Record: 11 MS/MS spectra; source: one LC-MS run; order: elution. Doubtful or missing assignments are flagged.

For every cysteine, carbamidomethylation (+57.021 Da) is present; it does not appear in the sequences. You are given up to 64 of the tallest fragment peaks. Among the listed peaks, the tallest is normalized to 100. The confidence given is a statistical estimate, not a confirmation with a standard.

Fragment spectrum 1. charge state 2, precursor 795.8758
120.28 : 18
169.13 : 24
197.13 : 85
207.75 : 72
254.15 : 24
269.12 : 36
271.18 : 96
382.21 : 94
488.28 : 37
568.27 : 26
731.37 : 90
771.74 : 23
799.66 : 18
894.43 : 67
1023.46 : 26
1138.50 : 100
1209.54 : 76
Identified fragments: y4 488.28; y7 731.37; y8 894.43; y10 1138.50; y11 1209.54; b2 197.13; b3 254.15; b4 382.21; b6 568.27; a2 169.13
Peptide candidates:
  (+26)-IGGQADEYGADALER [probable]
Backbone bonds with an ion: 8 of 14
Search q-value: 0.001
Residues the ladder does not order: I1-G2, G9-D11, A12-R15

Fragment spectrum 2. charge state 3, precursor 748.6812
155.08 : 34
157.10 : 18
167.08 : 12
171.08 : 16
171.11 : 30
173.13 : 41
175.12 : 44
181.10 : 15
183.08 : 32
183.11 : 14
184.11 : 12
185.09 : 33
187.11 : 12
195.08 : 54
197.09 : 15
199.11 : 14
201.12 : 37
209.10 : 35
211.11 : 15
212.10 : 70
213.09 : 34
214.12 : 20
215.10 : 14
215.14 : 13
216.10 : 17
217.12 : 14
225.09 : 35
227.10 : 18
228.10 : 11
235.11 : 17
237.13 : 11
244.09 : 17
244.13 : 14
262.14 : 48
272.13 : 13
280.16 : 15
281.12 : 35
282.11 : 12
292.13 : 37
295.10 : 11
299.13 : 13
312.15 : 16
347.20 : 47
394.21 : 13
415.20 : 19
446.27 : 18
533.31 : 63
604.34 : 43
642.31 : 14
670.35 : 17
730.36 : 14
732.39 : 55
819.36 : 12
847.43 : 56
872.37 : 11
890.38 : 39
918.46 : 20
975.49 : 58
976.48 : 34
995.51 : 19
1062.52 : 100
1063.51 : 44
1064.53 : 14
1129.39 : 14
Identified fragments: y1 175.12; y3 347.20; y4 446.27; y5 533.31; y6 604.34; y7 732.39; y8 847.43; y9 918.46; y10 975.49; y11 1062.52; b2 201.12; b8 819.36; b9 890.38; b2-H2O 183.11; b3-H2O 312.15; b9-H2O 872.37; a2 173.13; internal SGA 216.10; internal GAD 244.09; internal AAE 272.13
Peptide candidates:
  LSEM(ox)AAEAAYQSGADQASVTAR via the M+1 peak [secure]
Backbone bonds with an ion: 13 of 21
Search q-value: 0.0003
Residues the ladder does not order: L1-S2, E3-A8, Y10-Q11, T20-A21

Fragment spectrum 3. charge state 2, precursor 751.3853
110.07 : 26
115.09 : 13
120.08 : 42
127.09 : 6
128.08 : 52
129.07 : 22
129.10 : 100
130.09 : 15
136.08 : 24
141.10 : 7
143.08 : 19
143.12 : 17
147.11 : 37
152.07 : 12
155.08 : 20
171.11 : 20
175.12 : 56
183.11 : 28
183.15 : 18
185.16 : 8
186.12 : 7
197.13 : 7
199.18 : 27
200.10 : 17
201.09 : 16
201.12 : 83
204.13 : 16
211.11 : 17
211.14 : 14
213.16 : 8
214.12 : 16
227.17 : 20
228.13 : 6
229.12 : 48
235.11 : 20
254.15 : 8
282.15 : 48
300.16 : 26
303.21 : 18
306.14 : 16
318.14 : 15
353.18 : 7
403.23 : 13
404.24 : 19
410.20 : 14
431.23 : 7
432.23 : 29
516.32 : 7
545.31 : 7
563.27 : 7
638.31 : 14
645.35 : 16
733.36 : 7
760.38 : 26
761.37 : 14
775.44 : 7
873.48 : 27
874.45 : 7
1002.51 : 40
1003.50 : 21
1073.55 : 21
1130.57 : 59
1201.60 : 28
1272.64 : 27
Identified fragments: y1 175.12; y4 516.32; y5 645.35; y6 760.38; y8 1002.51; y9 1073.55; y10 1130.57; y11 1201.60; y12 1272.64; b2 229.12; b3 300.16; b2-H2O 211.11; b3-H2O 282.15; b4-H2O 353.18; b5-H2O 410.20; a2 201.12; internal AAG 200.10
Peptide candidates:
  EVAAGAELDEELVR via the M+1 peak [secure]
Backbone bonds with an ion: 9 of 13
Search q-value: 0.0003
Protein: E1 ubiquitin-activating enzyme (UBA1, A0A674H8E1)
Position in protein: 270-283
Residues the ladder does not order: E1-V2, E7-L8, E11-V13

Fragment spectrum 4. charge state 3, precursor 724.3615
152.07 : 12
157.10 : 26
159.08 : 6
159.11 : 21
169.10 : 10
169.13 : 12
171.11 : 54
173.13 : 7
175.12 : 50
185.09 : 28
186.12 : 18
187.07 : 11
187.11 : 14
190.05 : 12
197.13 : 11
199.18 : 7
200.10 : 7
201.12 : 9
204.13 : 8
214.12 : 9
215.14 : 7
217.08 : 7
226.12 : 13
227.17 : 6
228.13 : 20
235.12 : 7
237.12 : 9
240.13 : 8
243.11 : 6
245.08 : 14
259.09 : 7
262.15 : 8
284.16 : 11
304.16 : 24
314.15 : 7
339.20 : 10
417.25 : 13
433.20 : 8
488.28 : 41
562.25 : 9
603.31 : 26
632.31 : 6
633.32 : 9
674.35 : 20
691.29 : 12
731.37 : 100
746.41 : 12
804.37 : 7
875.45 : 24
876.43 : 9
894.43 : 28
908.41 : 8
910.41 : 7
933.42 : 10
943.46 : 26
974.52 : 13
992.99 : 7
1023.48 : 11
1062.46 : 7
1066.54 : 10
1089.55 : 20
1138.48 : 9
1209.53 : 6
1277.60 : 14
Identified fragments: y1 175.12; y2 304.16; y3 433.20; y4 562.25; y5 691.29; y6 804.37; y7 933.42; y8 1062.46; y16 2+ 943.46; y17 2+ 992.99; b2 185.09; b3 284.16; b13-H2O 2+ 674.35; a2 157.10
Peptide candidates:
  SPVPTRPATSLEELEEEER via the M+2 peak [secure]
Backbone bonds with an ion: 10 of 18
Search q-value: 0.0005
Protein: Presenilin (PSEN2, H0Z1M3)
Position in protein: 350-368
Residues the ladder does not order: S1-P2, P4-L11

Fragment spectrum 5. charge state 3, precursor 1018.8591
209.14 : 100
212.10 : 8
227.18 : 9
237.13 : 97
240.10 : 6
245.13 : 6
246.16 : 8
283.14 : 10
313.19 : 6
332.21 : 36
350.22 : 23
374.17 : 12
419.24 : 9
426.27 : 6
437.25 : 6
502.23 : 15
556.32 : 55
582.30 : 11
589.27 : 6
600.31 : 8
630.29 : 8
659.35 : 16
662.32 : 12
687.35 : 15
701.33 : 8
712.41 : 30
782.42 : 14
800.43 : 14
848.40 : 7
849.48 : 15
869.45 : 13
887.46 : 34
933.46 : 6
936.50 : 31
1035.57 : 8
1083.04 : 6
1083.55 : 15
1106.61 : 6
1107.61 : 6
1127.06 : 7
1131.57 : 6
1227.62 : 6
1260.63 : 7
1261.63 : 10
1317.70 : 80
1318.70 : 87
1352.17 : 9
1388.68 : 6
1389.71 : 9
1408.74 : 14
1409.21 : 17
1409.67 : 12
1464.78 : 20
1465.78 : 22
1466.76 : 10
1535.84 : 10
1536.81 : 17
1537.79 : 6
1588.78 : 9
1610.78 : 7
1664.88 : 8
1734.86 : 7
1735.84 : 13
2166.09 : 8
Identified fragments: y2 246.16; y5 556.32; y7 712.41; y8 849.48; y9 936.50; y10 1035.57; y11 1106.61; y13 1317.70; y13 2+ 659.35; y14 1464.78; y15 1535.84; y16 1664.88; y20 2166.09; y20 2+ 1083.55; y21 2+ 1127.06; y25 2+ 1352.17; b2 237.13; b3 350.22; b4 437.25; b5 600.31; b6 687.35; b7 800.43; b8 887.46; b10 1131.57; b11 1260.63; b12 1388.68; b14 1588.78; b15 1735.84; b3-H2O 332.21; b4-H2O 419.24; b5-H2O 582.30; b7-H2O 782.42; b8-H2O 869.45; a2 209.14; internal PN 212.10; internal PF 245.13; internal PNA 283.14; internal PFE 374.17; internal PFEQ 502.23; b11 iso1 1261.63; y13 iso1 1318.70; y14 iso1 1465.78
Peptide candidates:
  HVISYSLSPFEQQ(deam)AFPNAVSHGVPNVAR via the M+2 peak [favoured]
  HVISYSLSPFEQQAFPNAVSHGVPNVAR via the M+3 peak [outside chance]
The extra dalton could be deamidation or an isotope peak.
Protein: Cytochrome b-c1 complex subunit 8 (LOC100231893, H0YPJ5)
Position in protein: 13-40

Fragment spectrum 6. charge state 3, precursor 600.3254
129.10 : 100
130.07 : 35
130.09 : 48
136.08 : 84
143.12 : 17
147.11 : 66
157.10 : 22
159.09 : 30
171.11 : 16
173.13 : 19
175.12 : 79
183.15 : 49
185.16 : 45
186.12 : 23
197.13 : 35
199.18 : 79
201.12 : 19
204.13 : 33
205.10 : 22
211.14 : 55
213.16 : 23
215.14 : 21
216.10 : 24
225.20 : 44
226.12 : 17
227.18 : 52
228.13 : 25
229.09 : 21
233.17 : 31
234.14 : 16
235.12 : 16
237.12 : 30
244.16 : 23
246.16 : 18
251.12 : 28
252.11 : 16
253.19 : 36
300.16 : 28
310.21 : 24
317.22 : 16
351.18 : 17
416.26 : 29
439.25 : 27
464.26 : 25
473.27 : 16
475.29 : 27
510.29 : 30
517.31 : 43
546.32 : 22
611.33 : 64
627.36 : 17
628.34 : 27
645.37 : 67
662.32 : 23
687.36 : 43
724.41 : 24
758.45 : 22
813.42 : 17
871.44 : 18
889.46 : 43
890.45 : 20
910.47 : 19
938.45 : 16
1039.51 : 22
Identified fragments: y1 175.12; y2 246.16; y4 416.26; y5 517.31; y6 645.37; y7 758.45; b2 252.11; b3 351.18; b4 464.26; b5 611.33; b6 724.41; b8 910.47; b9 1039.51; y6-H2O 627.36; y6-NH3 628.34; internal IAD 300.16
Peptide candidates:
  HNVLFIADEIQTGLAR via the M+2 peak [secure]
Backbone bonds with an ion: 12 of 15
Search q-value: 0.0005
Protein: Ornithine aminotransferase (OAT, H0ZMG5)
Position in protein: 256-271
Residues the ladder does not order: H1-N2, A7-D8, G13-L14

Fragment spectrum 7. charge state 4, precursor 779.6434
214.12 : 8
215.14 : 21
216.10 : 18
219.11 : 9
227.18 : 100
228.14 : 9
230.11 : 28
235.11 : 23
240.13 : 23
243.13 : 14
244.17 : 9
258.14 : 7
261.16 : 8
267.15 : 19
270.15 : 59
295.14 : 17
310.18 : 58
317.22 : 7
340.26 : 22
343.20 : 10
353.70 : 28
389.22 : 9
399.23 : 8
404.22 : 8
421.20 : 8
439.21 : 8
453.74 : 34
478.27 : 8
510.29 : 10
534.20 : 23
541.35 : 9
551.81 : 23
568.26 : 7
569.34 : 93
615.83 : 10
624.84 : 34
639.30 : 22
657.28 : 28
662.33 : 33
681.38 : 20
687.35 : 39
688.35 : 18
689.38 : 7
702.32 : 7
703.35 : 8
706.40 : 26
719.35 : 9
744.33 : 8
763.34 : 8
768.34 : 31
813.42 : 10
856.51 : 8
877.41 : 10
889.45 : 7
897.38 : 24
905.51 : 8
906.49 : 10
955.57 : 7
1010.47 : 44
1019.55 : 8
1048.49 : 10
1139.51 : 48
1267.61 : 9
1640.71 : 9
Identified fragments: y2 310.18; y3 439.21; y4 568.26; y5 639.30; y6 768.34; y7 897.38; y8 1010.47; y9 1139.51; y10 1267.61; y13 1640.71; y14 2+ 877.41; y17 2+ 1048.49; b3 399.23; b5 569.34; b6 706.40; b6 2+ 353.70; b7 2+ 389.22; b8 906.49; b8 2+ 453.74; b9 1019.55; b9 2+ 510.29; b11 2+ 624.84; b12 2+ 681.38; y3-H2O 421.20; b6-NH3 689.38; b8-NH3 889.45; b10-H2O 2+ 551.81; b11-H2O 2+ 615.83; a5 541.35; internal LT 215.14; internal LL 227.18; internal TQ 230.11; internal EK-H2O 240.13; internal LE 243.13; internal EK 258.14; internal LTQ 343.20
Peptide candidates:
  RLEVAHAELTQLLEN(deam)EKELEEAEEYK via the M+1 peak [probable]
Backbone bonds with an ion: 18 of 25
Residues the ladder does not order: R1-E3, V4-A5, T10-Q11, E14-E16, Y25-K26

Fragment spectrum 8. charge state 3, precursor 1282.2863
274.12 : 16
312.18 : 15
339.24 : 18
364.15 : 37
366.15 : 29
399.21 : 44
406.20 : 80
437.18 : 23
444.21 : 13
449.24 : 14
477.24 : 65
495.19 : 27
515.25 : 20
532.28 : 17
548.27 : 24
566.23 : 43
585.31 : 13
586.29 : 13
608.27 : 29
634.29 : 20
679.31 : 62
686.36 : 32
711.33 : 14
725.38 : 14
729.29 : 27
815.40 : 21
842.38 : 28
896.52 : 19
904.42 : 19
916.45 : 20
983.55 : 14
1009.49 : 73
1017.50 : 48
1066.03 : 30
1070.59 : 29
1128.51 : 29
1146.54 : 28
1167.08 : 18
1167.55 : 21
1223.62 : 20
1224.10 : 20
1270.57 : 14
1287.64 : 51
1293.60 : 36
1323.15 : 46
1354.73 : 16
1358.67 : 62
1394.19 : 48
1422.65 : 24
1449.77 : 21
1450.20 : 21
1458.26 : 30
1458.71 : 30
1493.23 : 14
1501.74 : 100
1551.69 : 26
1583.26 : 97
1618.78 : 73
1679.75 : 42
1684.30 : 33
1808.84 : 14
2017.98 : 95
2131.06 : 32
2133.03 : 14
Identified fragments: y2 312.18; y3 399.21; y5 585.31; y6 686.36; y7 815.40; y8 916.45; y9 1017.50; y10 1146.54; y11 1293.60; y12 1422.65; y13 1551.69; y14 1679.75; y15 2+ 904.42; y17 2017.98; y17 2+ 1009.49; y18 2131.06; y18 2+ 1066.03; y20 2+ 1167.08; y23 2+ 1287.64; y24 2+ 1323.15; y25 2+ 1358.67; y26 2+ 1394.19; y28 2+ 1501.74; y29 2+ 1583.26; y30 2+ 1618.78; y31 2+ 1684.30; b3 406.20; b4 477.24; b5 608.27; b6 679.31; b7 842.38; b10 1128.51; b12 1270.57; y28-NH3 2+ 1493.23; b18-H2O 1808.84; a4 449.24; internal AMA 274.12; internal PLK 339.24; internal EYA 364.15; internal YAM 366.15; internal YAMA 437.18; internal EYAM 495.19; internal KQEE 515.25; internal PLKQEE 725.38
Peptide candidates:
  IEYAMAYSQAAAGALSDIPLKQEEFETTETSVSHR via the M+1 peak [secure]
Backbone bonds with an ion: 25 of 34
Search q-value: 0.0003
Protein: Myeloid derived growth factor (H0YRB2)
Position in protein: 242-276
Residues the ladder does not order: I1-Y3, S8-Q9, G13-L15, S16-D17, P19-L20, S31-V32, H34-R35

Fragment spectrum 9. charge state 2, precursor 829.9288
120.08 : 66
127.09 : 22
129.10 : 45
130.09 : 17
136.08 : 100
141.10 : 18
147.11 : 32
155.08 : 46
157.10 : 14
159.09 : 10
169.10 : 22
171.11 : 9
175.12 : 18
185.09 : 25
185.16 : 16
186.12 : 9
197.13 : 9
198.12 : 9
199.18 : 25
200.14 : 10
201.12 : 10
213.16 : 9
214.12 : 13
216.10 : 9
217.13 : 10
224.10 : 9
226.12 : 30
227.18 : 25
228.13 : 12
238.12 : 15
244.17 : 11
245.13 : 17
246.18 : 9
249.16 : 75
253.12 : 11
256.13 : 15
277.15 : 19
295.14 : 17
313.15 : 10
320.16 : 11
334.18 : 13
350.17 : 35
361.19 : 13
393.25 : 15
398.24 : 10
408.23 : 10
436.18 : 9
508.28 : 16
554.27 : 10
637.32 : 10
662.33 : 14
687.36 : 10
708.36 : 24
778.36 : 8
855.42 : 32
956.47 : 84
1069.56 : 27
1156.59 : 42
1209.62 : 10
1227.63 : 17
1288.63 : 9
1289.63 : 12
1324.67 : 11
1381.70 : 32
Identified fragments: y1 147.11; y2 246.18; y3 393.25; y4 508.28; y5 637.32; y6 708.36; y7 855.42; y8 956.47; y9 1069.56; y10 1156.59; y11 1227.63; y12 1324.67; y13 1381.70; b2 277.15; b3 334.18; y1-H2O 129.10; y1-NH3 130.09; y11-H2O 1209.62; a2 249.16; internal GP-CO 127.09; internal PA-CO 141.10; internal GP 155.08; internal PA 169.10; internal SI 201.12; internal GPA 226.12; internal PAS-H2O 238.12; internal PAS 256.13; internal GPAS 313.15; internal TFA 320.16; immonium F 120.08; immonium Y 136.08
Peptide candidates:
  LYGPASITFAEDFVK via the M+1 peak [secure]
Backbone bonds with an ion: 13 of 14
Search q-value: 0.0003
Protein: Serpin H1 (SERPINH1, A0A674H9X0)
Position in protein: 289-303
Residues the ladder does not order: L1-Y2

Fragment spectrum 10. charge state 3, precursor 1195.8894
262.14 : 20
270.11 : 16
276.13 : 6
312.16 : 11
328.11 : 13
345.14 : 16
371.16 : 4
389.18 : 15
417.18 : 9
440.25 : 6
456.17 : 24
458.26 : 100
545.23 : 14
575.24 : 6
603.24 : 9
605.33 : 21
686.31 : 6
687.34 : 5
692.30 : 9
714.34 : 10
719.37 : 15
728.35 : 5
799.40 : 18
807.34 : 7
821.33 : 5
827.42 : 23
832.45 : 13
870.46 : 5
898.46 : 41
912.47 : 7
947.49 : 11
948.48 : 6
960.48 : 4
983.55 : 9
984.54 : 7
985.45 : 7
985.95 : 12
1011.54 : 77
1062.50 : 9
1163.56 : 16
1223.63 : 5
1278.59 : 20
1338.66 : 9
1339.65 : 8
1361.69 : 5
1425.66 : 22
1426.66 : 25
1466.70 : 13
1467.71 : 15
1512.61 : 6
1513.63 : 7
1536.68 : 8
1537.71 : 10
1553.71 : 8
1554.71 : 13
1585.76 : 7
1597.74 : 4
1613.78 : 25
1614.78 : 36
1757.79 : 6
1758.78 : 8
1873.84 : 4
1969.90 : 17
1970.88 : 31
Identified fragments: y2 262.14; y4 458.26; y5 605.33; y6 719.37; y7 832.45; y8 947.49; y9 1062.50; y10 1163.56; y11 1278.59; y12 1425.66; y13 1553.71; y15 1757.79; y17 1969.90; y17 2+ 985.45; b6 714.34; b7 827.42; b8 898.46; b9 1011.54; b11 1223.63; b12 1338.66; b13 1466.70; b14 1613.78; y4-H2O 440.25; y13-NH3 1536.68; y25-NH3 2+ 1426.66; b27-NH3 2+ 1554.71; a9 983.55; internal PDG 270.11; internal QF 276.13; internal PVD 312.16; internal PDD 328.11; internal FPDG 417.18; internal PDDQ 456.17; internal PDGFQ 545.23; internal PDDQF 603.24; internal PDGFQF 692.30; y17 2+ iso1 985.95; b13 iso1 1467.71; b14 iso1 1614.78; y15 iso1 1758.78
Peptide candidates:
  VLGFCHLALPDDQFPDGFQFDTDDLNFPVDK via the M+3 peak [probable]
Backbone bonds with an ion: 20 of 30
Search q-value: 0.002
Protein: Sodium/potassium-transporting ATPase subunit alpha-1 (MAB21L3, A0A674GMX8)
Position in protein: 856-886
Residues the ladder does not order: V1-H6, P10-D11, P15-D16, G17-F18, P28-V29, D30-K31

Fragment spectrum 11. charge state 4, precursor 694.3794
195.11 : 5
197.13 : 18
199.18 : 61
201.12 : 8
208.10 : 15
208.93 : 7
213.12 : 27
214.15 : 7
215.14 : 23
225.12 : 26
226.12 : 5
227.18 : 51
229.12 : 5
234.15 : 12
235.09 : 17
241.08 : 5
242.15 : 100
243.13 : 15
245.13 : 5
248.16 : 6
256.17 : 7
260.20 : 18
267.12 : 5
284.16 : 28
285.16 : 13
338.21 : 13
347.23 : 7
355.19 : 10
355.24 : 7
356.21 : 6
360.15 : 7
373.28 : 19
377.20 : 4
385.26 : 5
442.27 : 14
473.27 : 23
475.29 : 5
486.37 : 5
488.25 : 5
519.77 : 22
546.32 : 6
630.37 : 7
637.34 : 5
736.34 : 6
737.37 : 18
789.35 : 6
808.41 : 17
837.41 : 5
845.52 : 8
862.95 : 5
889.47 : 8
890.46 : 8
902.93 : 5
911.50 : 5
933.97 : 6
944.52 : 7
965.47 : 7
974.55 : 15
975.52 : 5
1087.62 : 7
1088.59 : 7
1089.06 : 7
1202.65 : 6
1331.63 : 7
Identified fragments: y2 260.20; y3 373.28; y4 486.37; y7 845.52; y8 974.55; y9 1087.62; y10 1202.65; y18 2+ 1088.59; b2 242.15; b3 355.24; b2-NH3 225.12; b3-NH3 338.21; a2 214.15; internal PFD 360.15; internal PFDK 488.25; internal PFDKWD 789.35
Peptide candidates:
  LQLLEPFDKWDGKDLEDMLILIK via the M+2 peak [probable]
Backbone bonds with an ion: 10 of 22
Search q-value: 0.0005
Protein: Aconitate hydratase, mitochondrial (ACO2, H0ZI30)
Position in protein: 567-589
Residues the ladder does not order: L1-Q2, L4-E5, P6-K13, D17-L19, I22-K23

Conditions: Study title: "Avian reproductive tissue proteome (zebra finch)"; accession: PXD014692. organism=Taeniopygia guttata. The study characterises the germline-restricted chromosome (GRC) of the zebra finch and tests whether GRC-linked gene paralogs are translated. Testes from seven males and ovaries from two females were analysed by gel-fractionated shotgun proteomics, searching for peptides specific to GRC-linked versus autosomal paralogs. Recorded for this sample: run type: fraction series; extract: RIPA buffer protein extract, SDS-PAGE in-gel tryptic digest. The peptides result from digestion with trypsin. Spectra from Q Exactive, fragmentation method HCD.